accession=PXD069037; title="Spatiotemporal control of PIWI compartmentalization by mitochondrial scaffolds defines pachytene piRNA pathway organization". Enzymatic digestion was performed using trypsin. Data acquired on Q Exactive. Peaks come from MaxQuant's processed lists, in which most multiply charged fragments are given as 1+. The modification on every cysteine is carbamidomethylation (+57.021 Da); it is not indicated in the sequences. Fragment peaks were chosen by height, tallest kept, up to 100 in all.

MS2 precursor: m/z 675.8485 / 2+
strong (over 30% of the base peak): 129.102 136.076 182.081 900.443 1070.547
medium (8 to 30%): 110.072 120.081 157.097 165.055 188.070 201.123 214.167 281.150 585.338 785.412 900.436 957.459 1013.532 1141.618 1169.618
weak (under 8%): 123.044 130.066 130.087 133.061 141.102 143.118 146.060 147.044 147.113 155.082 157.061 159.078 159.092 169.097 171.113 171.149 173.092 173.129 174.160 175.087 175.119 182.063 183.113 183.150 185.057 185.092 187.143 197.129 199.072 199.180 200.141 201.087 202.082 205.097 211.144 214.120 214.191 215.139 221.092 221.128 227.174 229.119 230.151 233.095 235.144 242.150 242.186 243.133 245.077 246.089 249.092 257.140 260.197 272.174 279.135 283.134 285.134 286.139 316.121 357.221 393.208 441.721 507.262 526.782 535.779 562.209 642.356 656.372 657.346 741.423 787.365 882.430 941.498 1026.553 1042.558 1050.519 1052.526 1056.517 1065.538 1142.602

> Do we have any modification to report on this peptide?
No, none to report.

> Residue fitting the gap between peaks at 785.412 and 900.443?
Observed 115.031, residue mass 115.027, matched to aspartate (D).

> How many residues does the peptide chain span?
It contains 12 residues.

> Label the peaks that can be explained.
182.081: y1, 281.150: y2, 201.123: b2, 357.221: b3, 585.338: b5, 656.372: b6, 785.412: b7, 393.208: b7++, 900.443: b8, 1013.532: b9, 507.262: b9++, 1070.547: b10, 535.779: b10++, 1169.618: b11, 183.113: b2-H2O, 882.430: b8-H2O, 441.721: b8-H2O++, 1052.526: b10-H2O, 173.129: a2, 1042.558: a10, 1141.618: a11, 129.102: int. GV-CO, 143.118: int. LG-CO, 157.097: int. GV, 171.113: int. LG, 173.092: int. EA-CO, 201.087: int. EA, 229.119: int. VE, 245.077: int. ED, 286.139: int. DLG, 136.076: imm. Y

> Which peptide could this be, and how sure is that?
ISRVEAEDLGVY (confident, 99%)

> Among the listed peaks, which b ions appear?
b2, b3, b5, b6, b7, b8, b9, b10 and b11.